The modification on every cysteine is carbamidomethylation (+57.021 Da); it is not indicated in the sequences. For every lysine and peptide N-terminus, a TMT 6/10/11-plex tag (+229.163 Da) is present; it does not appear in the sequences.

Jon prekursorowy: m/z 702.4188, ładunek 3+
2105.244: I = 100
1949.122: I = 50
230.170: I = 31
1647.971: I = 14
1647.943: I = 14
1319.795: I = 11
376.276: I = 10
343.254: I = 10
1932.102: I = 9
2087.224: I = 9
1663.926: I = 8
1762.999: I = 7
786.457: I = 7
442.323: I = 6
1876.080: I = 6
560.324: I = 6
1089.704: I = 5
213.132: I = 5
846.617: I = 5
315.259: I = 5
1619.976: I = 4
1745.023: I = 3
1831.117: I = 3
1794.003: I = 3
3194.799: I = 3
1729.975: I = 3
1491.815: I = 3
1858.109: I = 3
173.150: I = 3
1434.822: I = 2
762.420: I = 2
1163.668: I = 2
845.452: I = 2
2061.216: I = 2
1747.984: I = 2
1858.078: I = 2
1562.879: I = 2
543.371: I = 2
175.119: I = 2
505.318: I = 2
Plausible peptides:
#1 LVTQDTENELKK (prob. 99%)
Calculated monoisotopic mass: 2104.2348 Da; Backbone bonds with an ion: 8 of 11
Fragment annotation: 2105.244 (precursor), 230.170 (tag ion), 1319.795 (y7), 376.276 (y1), 343.254 (b1), 1663.926 (y10), 1762.999 (y11), 786.457 (b5), 442.323 (b2), 1089.704 (y5), 846.617 (y3), 315.259 (a1), 1729.975 (b11), 1434.822 (y8), 1562.879 (y9), 543.371 (b3)

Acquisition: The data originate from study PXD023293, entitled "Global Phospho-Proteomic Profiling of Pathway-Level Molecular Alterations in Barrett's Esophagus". Source species: Homo sapiens. Sample details: material: esophageal biopsy; multiplexed: Barrett's esophagus, paired adjacent normal and non-Barrett's control biopsies. Digestion protease: trypsin. Mass spectrometer: Q Exactive HF-X. Multiply charged fragments may be listed at their singly charged m/z, since the data were charge-deconvoluted.